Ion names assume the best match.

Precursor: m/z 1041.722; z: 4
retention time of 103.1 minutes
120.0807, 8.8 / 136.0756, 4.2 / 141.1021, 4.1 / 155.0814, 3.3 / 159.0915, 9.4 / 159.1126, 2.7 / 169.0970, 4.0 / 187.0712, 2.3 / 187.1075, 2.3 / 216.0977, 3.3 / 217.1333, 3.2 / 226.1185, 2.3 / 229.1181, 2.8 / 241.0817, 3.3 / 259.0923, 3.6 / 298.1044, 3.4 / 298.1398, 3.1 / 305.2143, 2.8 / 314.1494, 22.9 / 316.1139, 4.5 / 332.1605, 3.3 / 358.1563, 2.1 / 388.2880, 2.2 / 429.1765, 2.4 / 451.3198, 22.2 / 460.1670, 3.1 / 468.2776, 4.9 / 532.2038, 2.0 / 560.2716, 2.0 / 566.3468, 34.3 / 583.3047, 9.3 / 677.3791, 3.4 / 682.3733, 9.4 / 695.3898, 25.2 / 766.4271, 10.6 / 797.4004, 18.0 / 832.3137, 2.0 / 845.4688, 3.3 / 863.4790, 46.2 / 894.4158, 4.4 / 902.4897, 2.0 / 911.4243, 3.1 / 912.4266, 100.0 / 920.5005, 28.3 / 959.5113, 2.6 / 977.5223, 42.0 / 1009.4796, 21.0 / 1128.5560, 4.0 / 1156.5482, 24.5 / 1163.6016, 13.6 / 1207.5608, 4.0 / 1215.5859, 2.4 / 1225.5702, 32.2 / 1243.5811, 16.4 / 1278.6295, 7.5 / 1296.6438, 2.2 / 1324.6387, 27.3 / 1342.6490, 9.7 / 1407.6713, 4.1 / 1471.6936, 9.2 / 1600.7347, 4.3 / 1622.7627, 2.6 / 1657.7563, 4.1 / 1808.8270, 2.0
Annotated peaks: 451.3198 -> y1+ +K[+304.2071], 566.3468 -> y2+ +D, 695.3898 -> y3+ +E, 766.4271 -> y4+ +A, 863.4790 -> y5+ +P, 920.5005 -> y6+ +G, 977.5223 -> y7+ +G, 1163.6016 -> y8+ +W, 1278.6295 -> y9+ +D, 1407.6713 -> y10+ +E, 1622.7627 -> y12+ +SQ, 1808.8270 -> y14+ +GE, 468.2776 -> b1+ +[+304.2071]-Y, 583.3047 -> b2+ +D, 682.3733 -> b3+ +V, 797.4004 -> b4+ +D, 912.4266 -> b5+ +D, 1009.4796 -> b6+ +P, 1156.5482 -> b7+ +F, 1243.5811 -> b8+ +S, 1342.6490 -> b9+ +V, 1471.6936 -> b10+ +E, 1600.7347 -> b11+ +E, 1657.7563 -> b12+ +G, 677.3791 -> y3-H2O+, 845.4688 -> y5-H2O+, 902.4897 -> y6-H2O+, 959.5113 -> y7-H2O+, 894.4158 -> b5-H2O+, 1225.5702 -> b8-H2O+, 1324.6387 -> b9-H2O+, 1128.5560 -> a7+, 1215.5859 -> a8+, 141.1021 -> internal PA-CO, 155.0814 -> internal GP, 159.1126 -> internal SV-CO, 169.0970 -> internal PA, 187.0712 -> internal EG, 187.1075 -> internal SV, 216.0977 -> internal SQ, 226.1185 -> internal GPA, 229.1181 -> internal VE, 241.0817 -> internal EE-H2O, 259.0923 -> internal EE, 298.1044 -> internal EEG-H2O, 298.1398 -> internal PAE, 314.1494 -> internal PFS-H2O, 316.1139 -> internal EEG, 332.1605 -> internal PFS, 460.1670 -> internal SQED, 560.2716 -> internal PFSVE, 120.0807 -> immonium F, 136.0756 -> immonium Y, 159.0915 -> immonium W, 305.2143 -> tag ion
Sequences that fit:
#1 [+304.2071]-YDVDDPFSVEEGFSYATEGESQEDWGGPAEDK[+304.2071] [0.99]
Monoisotopic mass: 4162.8577 Da
Matched intensity: 97%
Cleavages seen: 24 of 31
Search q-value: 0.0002
Protein: Solute carrier family 7, member 14 (Slc7a14, D3ZSU3)
Protein positions: 696-727

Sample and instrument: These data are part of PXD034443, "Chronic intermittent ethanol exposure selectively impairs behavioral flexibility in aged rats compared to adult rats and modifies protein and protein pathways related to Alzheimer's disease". The biological source of the sample is Rattus norvegicus. Sample conditions: material: hippocampus; time: young adult (8 weeks old at start); tmt mix: ethanol gavage and water gavage rats; fraction: 6. Proteolysis was carried out with trypsin. Acquisition instrument: Q Exactive HF.